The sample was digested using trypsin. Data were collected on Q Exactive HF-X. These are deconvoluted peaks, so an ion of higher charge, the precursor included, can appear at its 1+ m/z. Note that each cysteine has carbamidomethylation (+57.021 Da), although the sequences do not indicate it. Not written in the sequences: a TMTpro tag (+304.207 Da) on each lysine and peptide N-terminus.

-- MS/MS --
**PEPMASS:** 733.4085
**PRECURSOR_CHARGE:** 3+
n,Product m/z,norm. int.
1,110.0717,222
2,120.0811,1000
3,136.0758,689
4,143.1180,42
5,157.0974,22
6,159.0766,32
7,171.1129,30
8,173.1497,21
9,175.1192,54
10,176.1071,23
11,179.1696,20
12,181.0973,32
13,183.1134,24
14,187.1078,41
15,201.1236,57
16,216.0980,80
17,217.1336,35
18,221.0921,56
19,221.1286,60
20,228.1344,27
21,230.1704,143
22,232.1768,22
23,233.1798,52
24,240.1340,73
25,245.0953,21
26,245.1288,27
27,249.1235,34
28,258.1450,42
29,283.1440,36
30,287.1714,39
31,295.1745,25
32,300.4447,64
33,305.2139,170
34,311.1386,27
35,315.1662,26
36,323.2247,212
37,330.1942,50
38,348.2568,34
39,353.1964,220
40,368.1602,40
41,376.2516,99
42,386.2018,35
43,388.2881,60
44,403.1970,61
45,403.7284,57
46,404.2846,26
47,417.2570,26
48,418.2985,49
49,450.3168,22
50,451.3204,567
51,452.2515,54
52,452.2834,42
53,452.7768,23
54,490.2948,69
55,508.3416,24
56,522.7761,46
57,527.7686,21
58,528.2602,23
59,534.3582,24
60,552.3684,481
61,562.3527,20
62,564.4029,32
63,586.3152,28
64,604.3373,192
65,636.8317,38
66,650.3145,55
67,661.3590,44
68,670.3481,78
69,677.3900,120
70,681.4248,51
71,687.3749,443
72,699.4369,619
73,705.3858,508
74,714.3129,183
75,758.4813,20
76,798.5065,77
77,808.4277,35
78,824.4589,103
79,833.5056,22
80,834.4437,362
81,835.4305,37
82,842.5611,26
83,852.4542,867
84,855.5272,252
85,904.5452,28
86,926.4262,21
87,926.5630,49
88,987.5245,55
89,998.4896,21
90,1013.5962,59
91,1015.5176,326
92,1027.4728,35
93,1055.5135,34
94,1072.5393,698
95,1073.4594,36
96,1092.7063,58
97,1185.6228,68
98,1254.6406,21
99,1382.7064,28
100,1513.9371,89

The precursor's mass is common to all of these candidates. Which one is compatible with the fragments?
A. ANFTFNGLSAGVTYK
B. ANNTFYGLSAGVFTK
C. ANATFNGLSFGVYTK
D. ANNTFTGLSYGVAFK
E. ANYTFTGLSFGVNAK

The peptide is ANNTFYGLSAGVFTK (B). Matched ions (b and y): 3 for A, 15 for B, 4 for C, 6 for D and 3 for E.

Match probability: 99%
Annotated peaks: 451.3204 (y1), 552.3684 (y2), 699.4369 (y3), 798.5065 (y4), 855.5272 (y5), 926.5630 (y6), 1013.5962 (y7), 376.2516 (b1), 490.2948 (b2), 604.3373 (b3), 705.3858 (b4), 852.4542 (b5), 1015.5176 (b6), 1072.5393 (b7), 1185.6228 (b8), 534.3582 (y2-H2O), 681.4248 (y3-H2O), 687.3749 (b4-H2O), 834.4437 (b5-H2O), 835.4305 (b5-NH3), 998.4896 (b6-NH3), 1055.5135 (b7-NH3), 1254.6406 (b9-H2O), 1382.7064 (b11-H2O), 348.2568 (a1), 677.3900 (a4), 824.4589 (a5), 987.5245 (a6), 143.1180 (int. GL-CO), 157.0974 (int. GV), 159.0766 (int. SA), 171.1129 (int. GL), 183.1134 (int. LS-H2O), 201.1236 (int. LS), 216.0980 (int. NT), 221.0921 (int. YG), 221.1286 (int. TF-CO), 228.1344 (int. AGV), 240.1340 (int. GLS-H2O), 249.1235 (int. TF), 258.1450 (int. GLS), 283.1440 (int. FY-CO), 311.1386 (int. FY), 315.1662 (int. SAGV), 368.1602 (int. FYG), 120.0811 (immonium F), 136.0758 (immonium Y), 305.2139 (intact tag)